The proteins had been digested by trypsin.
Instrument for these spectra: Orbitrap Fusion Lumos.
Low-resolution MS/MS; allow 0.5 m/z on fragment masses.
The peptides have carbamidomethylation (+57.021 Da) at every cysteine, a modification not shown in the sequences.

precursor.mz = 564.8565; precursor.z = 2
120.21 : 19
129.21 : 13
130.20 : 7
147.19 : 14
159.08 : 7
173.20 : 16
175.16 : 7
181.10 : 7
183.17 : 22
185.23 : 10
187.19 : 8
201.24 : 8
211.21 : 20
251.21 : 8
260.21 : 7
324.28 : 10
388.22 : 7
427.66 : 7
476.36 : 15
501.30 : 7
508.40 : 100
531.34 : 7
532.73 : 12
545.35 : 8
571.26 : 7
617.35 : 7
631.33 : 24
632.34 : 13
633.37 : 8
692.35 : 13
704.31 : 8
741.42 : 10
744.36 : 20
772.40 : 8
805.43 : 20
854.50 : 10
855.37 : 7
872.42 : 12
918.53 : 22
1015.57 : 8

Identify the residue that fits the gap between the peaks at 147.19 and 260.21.
The gap equals 113.02 and corresponds to leucine or isoleucine (L/I), which has a residue mass of 113.08.

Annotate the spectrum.
y1 (147.19); y2 (260.21); y5 (545.35); y6 (692.35); y7 (805.43); y8 (918.53); y9 (1015.57); y9^2 (508.40); b2 (211.21); b3 (324.28); a2 (183.17)

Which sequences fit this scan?
LPLLM(+15.99)ATLLK
Estimated confidence: very strong, 99%

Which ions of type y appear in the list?
y1, y2, y5, y6, y7, y8 and y9.